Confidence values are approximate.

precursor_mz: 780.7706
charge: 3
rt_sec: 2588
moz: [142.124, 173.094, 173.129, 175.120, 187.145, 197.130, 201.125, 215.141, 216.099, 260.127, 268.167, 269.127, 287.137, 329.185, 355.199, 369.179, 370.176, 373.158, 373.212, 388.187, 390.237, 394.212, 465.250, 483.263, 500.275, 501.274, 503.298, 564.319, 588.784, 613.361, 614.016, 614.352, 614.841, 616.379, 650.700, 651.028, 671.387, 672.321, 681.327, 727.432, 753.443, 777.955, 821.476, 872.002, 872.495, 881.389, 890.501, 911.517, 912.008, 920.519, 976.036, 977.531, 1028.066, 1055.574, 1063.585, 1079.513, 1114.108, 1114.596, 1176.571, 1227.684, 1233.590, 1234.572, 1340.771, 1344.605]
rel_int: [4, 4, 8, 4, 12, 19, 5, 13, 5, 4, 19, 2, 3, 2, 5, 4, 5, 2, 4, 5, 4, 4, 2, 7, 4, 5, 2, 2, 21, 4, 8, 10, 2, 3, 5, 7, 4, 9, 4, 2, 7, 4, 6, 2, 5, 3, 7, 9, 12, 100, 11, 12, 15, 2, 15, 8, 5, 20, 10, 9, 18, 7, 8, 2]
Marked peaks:
175.120,y1+
503.298,y4+
616.379,y5+
753.443,y6+
890.501,y7+
977.531,y8+
1114.596,y9+
1227.684,y10+
614.352,y10++
1340.771,y11+
727.432,y12++
777.955,y13++
821.476,y14++
872.002,y15++
920.519,y16++
1028.066,y18++
1063.585,y19++
1114.108,y20++
215.141,b2+
373.212,b4+
501.274,b5+
872.495,y7-H2O+
911.517,y16-H2O++
912.008,y16-NH3++
976.036,y17-NH3++
197.130,b2-H2O+
268.167,b3-H2O+
355.199,b4-H2O+
483.263,b5-H2O+
187.145,a2+
173.094,internal TA
173.129,internal IS-CO
201.125,internal IS
216.099,internal SQ
260.127,internal TAS
269.127,internal ASQ-H2O
287.137,internal ASQ
329.185,internal QIS
388.187,internal TASQ
500.275,internal PTSTI
613.361,internal PTSTII
Best candidate: ITASQPTSTIILHSHHLQISR (99%)
PTMs: none
Formula: C102H170N32O31
Calculated monoisotopic mass: 2339.2710 Da
Mass error: +8.1 ppm
Share of listed intensity explained: 75%
Backbone bonds with an ion: 18 of 20
Protein: Endoplasmic reticulum aminopeptidase 1 (ERAP1, Q9NZ08)
Location: 84-104
Observed mass: 2339.290 Da

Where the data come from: The specimen is from Homo sapiens. Fragmentation was carried out by HCD.